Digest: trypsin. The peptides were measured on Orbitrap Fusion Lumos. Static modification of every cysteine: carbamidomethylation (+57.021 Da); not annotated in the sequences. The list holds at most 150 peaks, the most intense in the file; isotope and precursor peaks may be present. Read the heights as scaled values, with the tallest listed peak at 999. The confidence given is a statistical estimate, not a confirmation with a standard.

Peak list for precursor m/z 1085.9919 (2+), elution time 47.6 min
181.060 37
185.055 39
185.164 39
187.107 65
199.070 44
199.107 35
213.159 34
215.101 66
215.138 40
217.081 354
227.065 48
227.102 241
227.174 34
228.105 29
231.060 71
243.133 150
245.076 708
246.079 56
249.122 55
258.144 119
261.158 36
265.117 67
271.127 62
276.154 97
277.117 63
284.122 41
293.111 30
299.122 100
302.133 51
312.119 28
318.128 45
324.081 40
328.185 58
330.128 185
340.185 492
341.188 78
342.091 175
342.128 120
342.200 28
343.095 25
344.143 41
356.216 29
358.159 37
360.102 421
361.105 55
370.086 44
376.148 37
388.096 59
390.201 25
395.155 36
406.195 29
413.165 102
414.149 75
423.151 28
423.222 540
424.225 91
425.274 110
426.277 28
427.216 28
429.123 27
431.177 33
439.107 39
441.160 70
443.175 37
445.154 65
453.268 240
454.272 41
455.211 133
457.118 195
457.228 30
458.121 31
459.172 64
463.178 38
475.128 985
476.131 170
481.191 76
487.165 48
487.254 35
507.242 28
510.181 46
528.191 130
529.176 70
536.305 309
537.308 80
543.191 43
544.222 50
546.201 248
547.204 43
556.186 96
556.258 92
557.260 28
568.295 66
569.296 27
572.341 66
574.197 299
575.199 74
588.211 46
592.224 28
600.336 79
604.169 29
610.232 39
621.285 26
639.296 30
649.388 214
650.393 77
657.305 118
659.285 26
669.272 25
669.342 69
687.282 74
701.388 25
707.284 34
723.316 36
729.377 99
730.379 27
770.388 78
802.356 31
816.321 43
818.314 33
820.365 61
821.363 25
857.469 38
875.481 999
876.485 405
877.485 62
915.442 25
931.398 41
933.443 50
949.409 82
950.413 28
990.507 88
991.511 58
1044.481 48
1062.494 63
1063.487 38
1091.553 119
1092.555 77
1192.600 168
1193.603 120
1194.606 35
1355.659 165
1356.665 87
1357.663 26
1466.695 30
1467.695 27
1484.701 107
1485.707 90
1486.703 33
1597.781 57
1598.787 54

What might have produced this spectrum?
{"DEDDVIEYTTDPELIFEK": "firm, 99%"}

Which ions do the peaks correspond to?
- 276.15: y2
- 423.22: y3
- 536.31: y4
- 649.39: y5
- 875.48: y7
- 990.51: y8
- 1091.55: y9
- 1192.60: y10
- 1355.66: y11
- 1484.70: y12
- 1597.78: y13
- 245.08: b2
- 360.10: b3
- 475.13: b4
- 574.20: b5
- 687.28: b6
- 816.32: b7
- 258.14: y2-H2O
- 406.20: y3-NH3
- 857.47: y7-H2O
- 1466.70: y12-H2O
- 227.07: b2-H2O
- 342.09: b3-H2O
- 457.12: b4-H2O
- 556.19: b5-H2O
- 669.27: b6-H2O
- 217.08: a2
- 546.20: a5
- 659.29: a6
- 185.16: int VI-CO
- 187.11: int DV-CO
- 199.11: int PE-CO
- 213.16: int VI
- 215.10: int DV
- 215.14: int IE-CO
- 227.10: int PE
- 227.17: int LI
- 231.06: int DD
- 243.13: int IE
- 249.12: int FE-CO
- 261.16: int IF
- 265.12: int YT
- 277.12: int FE
- 293.11: int EY
- 318.13: int TTD
- 328.19: int DVI
- 330.13: int DDV
- 340.19: int PEL
- 342.13: int DPE
- 342.20: int VIE
- 356.22: int ELI
- 390.20: int IFE
- 443.18: int TDPE
- 453.27: int PELI
- 455.21: int DPEL
- 457.23: int DVIE
- 459.17: int EDDV
- 481.19: int YTTD
- 507.24: int IEYT
- 600.34: int PELIF
- 729.38: int PELIFE
- 228.11: int PE iso1
- 246.08: b2 iso1
- 341.19: int PEL iso1
- 343.10: b3-H2O iso1
- 361.11: b3 iso1
- 424.23: y3 iso1
- 454.27: int PELI iso1
- 458.12: b4-H2O iso1
- 476.13: b4 iso1
- 537.31: y4 iso1
- 547.20: a5 iso1
- 575.20: b5 iso1
- 650.39: y5 iso1
- 730.38: int PELIFE iso1
- 876.49: y7 iso1
- 877.49: y7 iso2
- 991.51: y8 iso1
- 1092.56: y9 iso1
- 1193.60: y10 iso1
- 1194.61: y10 iso2
- 1356.67: y11 iso1
- 1357.66: y11 iso2
- 1467.70: y12-H2O iso1
- 1485.71: y12 iso1
- 1486.70: y12 iso2
- 1598.79: y13 iso1

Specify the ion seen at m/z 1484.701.
The peak at m/z 1484.701 belongs to y12, i.e. the last 12 residues (EYTTDPELIFEK), charge 1+.